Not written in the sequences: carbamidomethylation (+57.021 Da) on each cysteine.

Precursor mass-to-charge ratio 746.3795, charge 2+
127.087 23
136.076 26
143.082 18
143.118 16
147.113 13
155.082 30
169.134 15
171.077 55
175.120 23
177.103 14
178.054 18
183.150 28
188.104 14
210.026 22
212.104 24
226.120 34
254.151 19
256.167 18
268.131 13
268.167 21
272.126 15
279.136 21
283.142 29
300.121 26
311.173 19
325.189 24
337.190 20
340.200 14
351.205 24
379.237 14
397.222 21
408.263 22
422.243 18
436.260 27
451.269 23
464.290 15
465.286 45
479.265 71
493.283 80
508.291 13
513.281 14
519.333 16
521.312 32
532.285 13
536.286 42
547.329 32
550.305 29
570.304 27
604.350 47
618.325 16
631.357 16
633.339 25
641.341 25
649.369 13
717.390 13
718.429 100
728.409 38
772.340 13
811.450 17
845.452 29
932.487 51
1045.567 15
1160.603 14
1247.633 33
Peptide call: FPSN(deam)LSGAVGEAVSR (fairly confident)
PTMs: deamidation on N4; Formula: C64H102N18O23; Theoretical neutral mass: 1490.7365 Da; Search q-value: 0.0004; Species: Homo sapiens
Interpreted peaks:
- y1, 175.120
- y6, 618.325
- y7, 717.390
- y9, 845.452
- y10, 932.487
- y11, 1045.567
- y12, 1160.603
- y13, 1247.633

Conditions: The sample material stems from Homo sapiens. Experimental condition: material: decellularized lung tissue. The peptides come from proteins digested with trypsin. Setup: Orbitrap Fusion Lumos, HCD.